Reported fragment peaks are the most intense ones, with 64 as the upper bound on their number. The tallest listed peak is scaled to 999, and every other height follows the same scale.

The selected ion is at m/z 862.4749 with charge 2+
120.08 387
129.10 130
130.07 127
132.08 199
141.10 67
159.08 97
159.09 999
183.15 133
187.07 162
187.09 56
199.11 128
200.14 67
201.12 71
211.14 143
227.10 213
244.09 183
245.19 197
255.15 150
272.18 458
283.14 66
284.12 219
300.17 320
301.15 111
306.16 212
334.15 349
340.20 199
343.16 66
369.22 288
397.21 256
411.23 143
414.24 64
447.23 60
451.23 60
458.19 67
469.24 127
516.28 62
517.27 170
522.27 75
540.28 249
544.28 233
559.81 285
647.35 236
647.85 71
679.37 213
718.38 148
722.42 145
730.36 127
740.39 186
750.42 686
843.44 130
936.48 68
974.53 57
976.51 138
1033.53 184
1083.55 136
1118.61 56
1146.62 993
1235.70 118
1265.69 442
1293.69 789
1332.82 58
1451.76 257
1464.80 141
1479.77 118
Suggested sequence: APGGKEPLPEGLFWLL
Reliability: confident
Modified residues: none; Calculated monoisotopic mass: 1722.9345 Da; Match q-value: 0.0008; From protein: Citrate synthase (BJF96_g5019, A0A2J8E507); Organism: Verticillium dahliae; Observed mass: 1722.935 Da; Residues the ladder does not order: A1-G4, P7-L8, P9-E10
Peaks accounted for:
120.08 387 Imm-F
129.10 130 unassigned
130.07 127 unassigned
132.08 199 unassigned
141.10 67 a(2)
159.08 97 int. EG-CO
159.09 999 Imm-W
183.15 133 int. PL-CO
187.07 162 int. EG
187.09 56 unassigned
199.11 128 int. EP-CO
200.14 67 unassigned
201.12 71 unassigned
211.14 143 int. PL
227.10 213 int. EP
244.09 183 unassigned
245.19 197 y(2)
255.15 150 unassigned
272.18 458 int. WL-CO
283.14 66 b(4)
284.12 219 int. PEG
300.17 320 int. WL
301.15 111 unassigned
306.16 212 int. FW-CO
334.15 349 int. FW
340.20 199 int. PGGK
343.16 66 unassigned
369.22 288 unassigned
397.21 256 int. LPEG
411.23 143 b(5)
414.24 64 unassigned
447.23 60 unassigned
451.23 60 unassigned
458.19 67 unassigned
469.24 127 int. PGGKE
516.28 62 unassigned
517.27 170 b(11)^2
522.27 75 b(6)-H2O
540.28 249 b(6)
544.28 233 int. PEGLF
559.81 285 unassigned
647.35 236 b(13)^2
647.85 71 unassigned
679.37 213 unassigned
718.38 148 unassigned
722.42 145 a(8)
730.36 127 int. PEGLFW
740.39 186 b(14)^2
750.42 686 b(8)
843.44 130 unassigned
936.48 68 unassigned
974.53 57 y(8)
976.51 138 b(10)
1033.53 184 b(11)
1083.55 136 unassigned
1118.61 56 unassigned
1146.62 993 b(12)
1235.70 118 unassigned
1265.69 442 a(13)
1293.69 789 b(13)
1332.82 58 unassigned
1451.76 257 unassigned
1464.80 141 unassigned
1479.77 118 b(14)

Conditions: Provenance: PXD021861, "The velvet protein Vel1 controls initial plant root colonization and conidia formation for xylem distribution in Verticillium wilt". Species sampled: Verticillium dahliae JR2. Sample details: strain: JR2; material: mycelium; medium: potato dextrose medium; time: 72 h growth; extract: GFP-Trap affinity pull-down. The peptides result from digestion with trypsin. Measured on Q Exactive HF. Multiply charged fragments may be listed at their singly charged m/z, since the data were charge-deconvoluted.